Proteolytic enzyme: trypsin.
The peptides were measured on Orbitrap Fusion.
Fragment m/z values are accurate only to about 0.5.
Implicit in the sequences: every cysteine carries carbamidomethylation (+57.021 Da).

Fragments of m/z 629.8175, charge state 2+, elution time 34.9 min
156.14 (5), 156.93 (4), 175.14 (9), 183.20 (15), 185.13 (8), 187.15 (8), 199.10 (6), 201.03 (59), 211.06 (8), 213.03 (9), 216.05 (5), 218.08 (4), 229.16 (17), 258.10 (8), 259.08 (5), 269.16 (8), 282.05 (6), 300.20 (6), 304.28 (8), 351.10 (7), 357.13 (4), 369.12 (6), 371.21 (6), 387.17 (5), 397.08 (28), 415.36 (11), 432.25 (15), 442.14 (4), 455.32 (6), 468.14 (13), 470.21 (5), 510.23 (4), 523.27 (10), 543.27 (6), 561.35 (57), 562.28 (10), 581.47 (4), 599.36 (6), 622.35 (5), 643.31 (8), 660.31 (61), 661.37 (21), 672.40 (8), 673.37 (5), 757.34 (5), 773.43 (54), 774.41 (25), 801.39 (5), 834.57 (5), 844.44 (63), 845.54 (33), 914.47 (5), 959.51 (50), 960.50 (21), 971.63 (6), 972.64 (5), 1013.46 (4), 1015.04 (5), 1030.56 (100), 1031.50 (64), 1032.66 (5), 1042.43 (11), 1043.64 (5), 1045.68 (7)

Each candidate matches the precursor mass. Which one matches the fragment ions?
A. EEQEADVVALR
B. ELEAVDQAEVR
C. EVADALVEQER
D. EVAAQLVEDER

Which one? C, EVADALVEQER. Totals of matched b and y ions: 6 for A, 1 for B, 14 for C and 7 for D.

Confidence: confident, 99%
Peak labels:
1030.56 y9+
1031.50 y9+ 13C
844.44 y7+
660.31 y5+
201.03 a2+
561.35 y4+
773.43 y6+
959.51 y8+
845.54 y7+ 13C
397.08 b4-H2O+
774.41 y6+ 13C
960.50 y8+ 13C
661.37 y5+ 13C
229.16 b2+
432.25 y3+
468.14 b5-H2O+
415.36 b4+
562.28 y4+ 13C
175.14 y1+
304.28 y2+
643.31 y5-NH3+
211.06 b2-H2O+
543.27 y4-H2O+
599.36 b6+
300.20 b3+
581.47 b6-H2O+
1013.46 y9-NH3+